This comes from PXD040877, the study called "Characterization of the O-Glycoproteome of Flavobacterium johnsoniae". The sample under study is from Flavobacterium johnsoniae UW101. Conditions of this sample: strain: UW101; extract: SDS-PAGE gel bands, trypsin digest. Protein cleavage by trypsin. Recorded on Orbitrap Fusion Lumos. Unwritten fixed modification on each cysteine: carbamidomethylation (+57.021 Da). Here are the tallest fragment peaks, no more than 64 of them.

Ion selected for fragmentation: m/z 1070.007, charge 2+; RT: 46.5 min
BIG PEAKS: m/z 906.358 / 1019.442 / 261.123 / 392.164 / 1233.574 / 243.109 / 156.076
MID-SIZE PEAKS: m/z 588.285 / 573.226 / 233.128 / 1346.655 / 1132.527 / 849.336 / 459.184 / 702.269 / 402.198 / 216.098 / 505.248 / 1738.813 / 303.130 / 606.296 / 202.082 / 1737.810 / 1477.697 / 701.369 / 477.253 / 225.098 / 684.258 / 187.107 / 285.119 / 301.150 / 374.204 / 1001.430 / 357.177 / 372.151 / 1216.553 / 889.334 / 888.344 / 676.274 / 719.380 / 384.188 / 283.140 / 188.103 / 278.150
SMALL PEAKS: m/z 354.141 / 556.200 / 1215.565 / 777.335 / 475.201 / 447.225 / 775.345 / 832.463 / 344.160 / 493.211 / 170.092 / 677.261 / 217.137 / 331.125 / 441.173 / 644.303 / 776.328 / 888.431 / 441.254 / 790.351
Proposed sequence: VSNTPYMITILGFENSESH
Confidence: 0.99
Calculated mass: 2137.9990 Da
Taxon: Flavobacterium johnsoniae
Observed mass: 2137.999 Da
Order not fixed by the main ion series: V1-S2, P5-Y6
Peak assignments: y1 at 156.076; b2 at 187.107; internal NT-CO at 188.103; internal SN at 202.082; internal NT at 216.098; y2-H2O at 225.098; internal PY-CO at 233.128; y2 at 243.109; internal PY at 261.123; b3-H2O at 283.140; internal SNT-H2O at 285.119; b3 at 301.150; internal SNT at 303.130; internal ENS at 331.125; y3-H2O at 354.141; y3 at 372.151; a4 at 374.204; b4-H2O at 384.188; internal PYM at 392.164; b4 at 402.198; y4-H2O at 441.173; internal LGFE at 447.225; y4 at 459.184; internal TPYM at 493.211; internal PYMI at 505.248; y5-NH3 at 556.200; y5 at 573.226; internal PYMIT at 606.296; b6-H2O at 644.303; y6-H2O at 684.258; y6 at 702.269; internal PYMITI at 719.380; b7-H2O at 775.345; b7-NH3 at 776.328; y7 at 849.336; y8-H2O at 888.344; b8-H2O at 888.431; y8-NH3 at 889.334; y8 at 906.358; y9-H2O at 1001.430; y9 at 1019.442; y10 at 1132.527; y11-H2O at 1215.565; y11-NH3 at 1216.553; y11 at 1233.574; y12 at 1346.655; y13 at 1477.697; y15 at 1737.810; y15 iso1 at 1738.813